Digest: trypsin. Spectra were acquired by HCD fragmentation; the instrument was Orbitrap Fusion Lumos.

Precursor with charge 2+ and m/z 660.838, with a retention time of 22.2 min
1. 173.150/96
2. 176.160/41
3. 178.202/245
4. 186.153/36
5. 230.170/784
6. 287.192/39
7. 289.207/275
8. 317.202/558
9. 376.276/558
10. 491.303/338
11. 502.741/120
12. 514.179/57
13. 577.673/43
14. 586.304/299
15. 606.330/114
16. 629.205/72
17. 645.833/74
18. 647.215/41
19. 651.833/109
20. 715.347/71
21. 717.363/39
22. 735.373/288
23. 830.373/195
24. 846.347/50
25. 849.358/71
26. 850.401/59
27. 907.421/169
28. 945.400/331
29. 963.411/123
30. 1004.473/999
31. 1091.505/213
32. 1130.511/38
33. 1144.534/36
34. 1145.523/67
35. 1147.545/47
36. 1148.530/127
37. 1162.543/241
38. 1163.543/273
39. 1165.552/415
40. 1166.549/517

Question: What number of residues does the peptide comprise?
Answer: Residues: 8.

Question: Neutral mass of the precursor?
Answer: 1319.661 Da, found by subtracting 1.00728 from the m/z and multiplying the difference by 2.

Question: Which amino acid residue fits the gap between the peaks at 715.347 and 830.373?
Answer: The spacing comes out at 115.026. That corresponds to aspartate (D), residue mass 115.027.

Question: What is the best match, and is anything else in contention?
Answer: (+229.16)-SPGDEDDK(+229.16)
Chance of being right: 99%

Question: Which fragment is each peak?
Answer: y1 376.28; y2 491.30; y3 606.33; y4 735.37; y5 850.40; y6 907.42; y7 1004.47; y7²⁺ 502.74; b1 317.20; b4 586.30; b5 715.35; b6 830.37; b7 945.40; y4-H2O 717.36; a1 289.21; precursor-H2O²⁺ 651.83; internal-PGDED 514.18; internal-PGDEDD 629.21; tag ion 230.17

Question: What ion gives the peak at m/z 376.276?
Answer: The ion at m/z 376.276 is y1, corresponding to the last residue (K), charge 1+.